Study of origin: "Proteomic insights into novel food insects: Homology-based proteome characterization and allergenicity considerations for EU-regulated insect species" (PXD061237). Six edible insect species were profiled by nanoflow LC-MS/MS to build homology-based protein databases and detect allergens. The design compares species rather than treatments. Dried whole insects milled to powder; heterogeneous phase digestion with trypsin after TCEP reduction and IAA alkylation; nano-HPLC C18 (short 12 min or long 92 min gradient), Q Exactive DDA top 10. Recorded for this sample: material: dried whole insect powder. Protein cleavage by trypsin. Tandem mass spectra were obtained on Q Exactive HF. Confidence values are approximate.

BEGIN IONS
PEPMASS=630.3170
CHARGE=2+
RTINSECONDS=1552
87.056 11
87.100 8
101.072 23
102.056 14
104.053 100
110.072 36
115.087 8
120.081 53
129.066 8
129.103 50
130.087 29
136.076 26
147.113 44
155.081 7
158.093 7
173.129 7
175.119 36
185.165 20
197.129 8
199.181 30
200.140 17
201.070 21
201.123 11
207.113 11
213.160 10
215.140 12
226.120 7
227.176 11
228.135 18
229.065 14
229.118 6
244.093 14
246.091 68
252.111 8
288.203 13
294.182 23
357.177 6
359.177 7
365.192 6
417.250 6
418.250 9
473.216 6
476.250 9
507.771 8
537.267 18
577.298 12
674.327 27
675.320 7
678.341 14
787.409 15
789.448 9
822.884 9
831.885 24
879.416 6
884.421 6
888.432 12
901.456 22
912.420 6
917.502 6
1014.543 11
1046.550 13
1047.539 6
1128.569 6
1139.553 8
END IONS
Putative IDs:
1) MNLNLHNEFK, probability 99%
PTMs: none | Chemical formula: C55H86N16O16S | Calculated mass: 1258.6128 Da | Error: +5.2 ppm | Cleavages seen: 8 of 9 | Order taken from the database: N7-E8
Peaks accounted for: y1 (147.113) | y2 (294.182) | y4 (537.267) | y5 (674.327) | y6 (787.409) | y7 (901.456) | y8 (1014.543) | y8++ (507.771) | y9 (1128.569) | b2 (246.091) | b3 (359.177) | b4 (473.216) | y1-H2O (129.103) | y1-NH3 (130.087) | y7-NH3 (884.421) | b2-NH3 (229.065) | internal NL-CO (200.140) | internal NL (228.135) | internal NE (244.093) | internal HN (252.111) | internal NLH (365.192) | immonium N (87.056) | immonium E (102.056) | immonium M (104.053) | immonium H (110.072) | immonium F (120.081)